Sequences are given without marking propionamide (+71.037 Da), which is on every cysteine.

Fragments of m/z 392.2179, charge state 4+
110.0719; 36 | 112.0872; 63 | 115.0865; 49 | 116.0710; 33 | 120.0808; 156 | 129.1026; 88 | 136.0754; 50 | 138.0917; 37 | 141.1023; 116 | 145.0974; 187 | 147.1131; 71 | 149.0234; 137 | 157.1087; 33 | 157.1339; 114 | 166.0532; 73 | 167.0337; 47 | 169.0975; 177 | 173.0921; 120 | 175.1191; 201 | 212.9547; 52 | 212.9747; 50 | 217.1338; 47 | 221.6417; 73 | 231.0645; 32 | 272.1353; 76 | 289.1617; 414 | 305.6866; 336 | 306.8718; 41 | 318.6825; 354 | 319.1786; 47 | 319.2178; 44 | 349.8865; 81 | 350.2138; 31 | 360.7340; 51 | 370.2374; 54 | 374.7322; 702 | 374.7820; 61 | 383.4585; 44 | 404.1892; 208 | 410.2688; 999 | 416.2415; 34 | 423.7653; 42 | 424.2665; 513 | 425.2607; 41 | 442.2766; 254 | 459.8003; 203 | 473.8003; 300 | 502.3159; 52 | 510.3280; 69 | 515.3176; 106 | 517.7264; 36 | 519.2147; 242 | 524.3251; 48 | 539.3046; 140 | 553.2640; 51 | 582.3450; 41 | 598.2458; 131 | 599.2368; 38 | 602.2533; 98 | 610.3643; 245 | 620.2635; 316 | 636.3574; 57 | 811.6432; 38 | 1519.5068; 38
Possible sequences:
1. RPLRPQVVTDDNR (99%)
Mods: none | Formula: C65H112N24O21 | Theoretical neutral mass: 1564.8434 Da | Mass error: -0.6 ppm | Intensity explained: 39% | Bond coverage: 7 of 12 | Protein: Adipocyte plasma membrane-associated protein (APMAP, Q3T0E5) | Location: 11-23 | Organism: Bos taurus | Measured neutral mass: 1564.842 Da | Stretches of unproven order: R1-Q6
Peak annotations: 112.0872 immonium R-17; 157.1087 y1-18; 175.1191 y1; 272.1353 y2-17; 289.1617 y2; 349.8865 b9(3+); 374.7322 b6(2+); 404.1892 y3; 424.2665 b7(2+); 473.8003 b8(2+); 515.3176 b9-18(2+); 519.2147 y4; 524.3251 b9(2+); 602.2533 y5-18; 620.2635 y5

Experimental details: Taxon: Bos taurus. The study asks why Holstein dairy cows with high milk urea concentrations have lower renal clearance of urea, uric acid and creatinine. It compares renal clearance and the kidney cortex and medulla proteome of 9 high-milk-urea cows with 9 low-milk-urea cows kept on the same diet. Recorded for this sample: strain: German Holstein; material: kidney cortex and medulla; medium: total mixed ration, 15% crude protein. Protein cleavage by trypsin. The data come from Q Exactive HF.